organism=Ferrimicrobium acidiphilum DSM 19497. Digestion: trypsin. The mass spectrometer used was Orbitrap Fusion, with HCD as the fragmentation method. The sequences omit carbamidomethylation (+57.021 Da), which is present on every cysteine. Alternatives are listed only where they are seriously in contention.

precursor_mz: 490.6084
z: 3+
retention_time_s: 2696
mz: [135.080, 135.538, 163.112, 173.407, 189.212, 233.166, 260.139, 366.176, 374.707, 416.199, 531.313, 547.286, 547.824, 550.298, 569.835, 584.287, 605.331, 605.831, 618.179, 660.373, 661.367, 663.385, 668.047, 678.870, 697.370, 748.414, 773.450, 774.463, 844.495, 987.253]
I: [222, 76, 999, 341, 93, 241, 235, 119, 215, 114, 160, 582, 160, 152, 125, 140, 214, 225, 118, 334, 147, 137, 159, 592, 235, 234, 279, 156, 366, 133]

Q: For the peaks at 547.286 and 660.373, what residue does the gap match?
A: For a gap of 113.087, the match is leucine or isoleucine (L/I), with residue mass 113.084.

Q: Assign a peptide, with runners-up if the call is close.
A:
- LFDLHALLGSLDR 99%

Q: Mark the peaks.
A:
547.286  y5
660.373  y6
773.450  y7
844.495  y8
547.824  y10++
605.331  y11++
678.870  y12++
697.370  b6
233.166  a2
366.176  internal DLH
605.831  y11++ M+1